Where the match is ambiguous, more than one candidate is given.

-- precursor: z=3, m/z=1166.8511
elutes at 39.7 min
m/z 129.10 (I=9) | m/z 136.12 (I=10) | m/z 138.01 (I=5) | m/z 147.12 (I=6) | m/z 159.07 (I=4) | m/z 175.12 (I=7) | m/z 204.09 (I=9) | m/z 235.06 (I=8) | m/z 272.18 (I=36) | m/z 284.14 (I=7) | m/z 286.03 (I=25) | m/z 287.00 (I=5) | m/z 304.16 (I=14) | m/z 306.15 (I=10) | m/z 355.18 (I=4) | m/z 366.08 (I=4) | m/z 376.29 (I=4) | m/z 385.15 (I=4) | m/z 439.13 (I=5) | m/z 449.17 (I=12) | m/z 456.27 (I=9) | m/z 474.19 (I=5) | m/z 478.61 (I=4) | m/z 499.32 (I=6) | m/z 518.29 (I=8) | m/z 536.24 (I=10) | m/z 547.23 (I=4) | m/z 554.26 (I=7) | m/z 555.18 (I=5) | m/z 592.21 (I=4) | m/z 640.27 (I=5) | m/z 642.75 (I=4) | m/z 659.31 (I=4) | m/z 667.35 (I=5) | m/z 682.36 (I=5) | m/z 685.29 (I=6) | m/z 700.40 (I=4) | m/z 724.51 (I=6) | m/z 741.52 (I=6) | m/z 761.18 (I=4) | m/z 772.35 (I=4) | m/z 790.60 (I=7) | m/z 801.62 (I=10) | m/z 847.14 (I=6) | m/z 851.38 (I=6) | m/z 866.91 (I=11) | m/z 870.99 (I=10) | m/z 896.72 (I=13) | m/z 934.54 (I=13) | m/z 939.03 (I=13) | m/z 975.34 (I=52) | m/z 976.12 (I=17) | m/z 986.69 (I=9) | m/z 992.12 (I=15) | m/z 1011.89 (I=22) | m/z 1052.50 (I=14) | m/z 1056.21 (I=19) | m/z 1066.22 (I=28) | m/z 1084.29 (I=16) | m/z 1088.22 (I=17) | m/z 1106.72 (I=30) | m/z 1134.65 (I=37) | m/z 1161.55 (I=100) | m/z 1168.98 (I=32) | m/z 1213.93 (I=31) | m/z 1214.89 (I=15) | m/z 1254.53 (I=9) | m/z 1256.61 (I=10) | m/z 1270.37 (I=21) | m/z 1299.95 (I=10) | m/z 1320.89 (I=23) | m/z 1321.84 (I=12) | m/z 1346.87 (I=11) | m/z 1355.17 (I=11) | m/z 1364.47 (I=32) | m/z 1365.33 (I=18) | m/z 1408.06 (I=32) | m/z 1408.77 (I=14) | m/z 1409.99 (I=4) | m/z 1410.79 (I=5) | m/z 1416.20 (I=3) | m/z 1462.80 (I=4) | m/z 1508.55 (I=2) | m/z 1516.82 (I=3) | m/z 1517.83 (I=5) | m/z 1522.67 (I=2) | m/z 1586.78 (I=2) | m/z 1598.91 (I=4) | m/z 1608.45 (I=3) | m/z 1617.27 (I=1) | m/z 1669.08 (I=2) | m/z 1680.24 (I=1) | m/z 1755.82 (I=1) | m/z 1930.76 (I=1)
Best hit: DSTYSMSSTLTLTKDEYERHNSYTCEATHK
Posterior probability: 0.99
Precursor mass error: -1.0 ppm
Explained intensity: 39%
Backbone bonds with an ion: 16 of 29
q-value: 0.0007
Order not fixed by the main ion series: D1-T3, T11-L12, E16-E26
Marked peaks:
- y1-H2O, 129.10
- Y immonium, 136.12
- y1, 147.12
- a2, 175.12
- y2, 284.14
- b3-H2O, 286.03
- b3, 304.16
- y3, 385.15
- b4-H2O, 449.17
- y4, 456.27
- b5-H2O, 536.24
- b5, 554.26
- b6-H2O, 667.35
- b6, 685.29
- y21³⁺, 847.14
- y15²⁺, 934.54
- y24³⁺, 939.03
- y16²⁺, 992.12
- y26³⁺, 1011.89
- y17²⁺, 1056.21
- y27³⁺, 1066.22
- y18²⁺, 1106.72
- y20²⁺, 1213.93
- y21²⁺, 1270.37
- y22²⁺, 1320.89
- b23-H2O²⁺, 1346.87
- y23²⁺, 1364.47
- y24²⁺, 1408.06
- b28²⁺, 1608.45

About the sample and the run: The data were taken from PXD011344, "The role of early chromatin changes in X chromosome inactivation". Taxonomy: Mus musculus. Recorded for this sample: strain: TX1072 female embryonic stem cell line or derived clone; material: embryonic stem cell nuclear extract; extract: anti-FLAG immunoprecipitation, on-bead digest. Enzymatic digestion was performed using trypsin. Acquisition: HCD on Orbitrap Fusion. Fragments were measured at unit resolution, so match them within 0.5 m/z.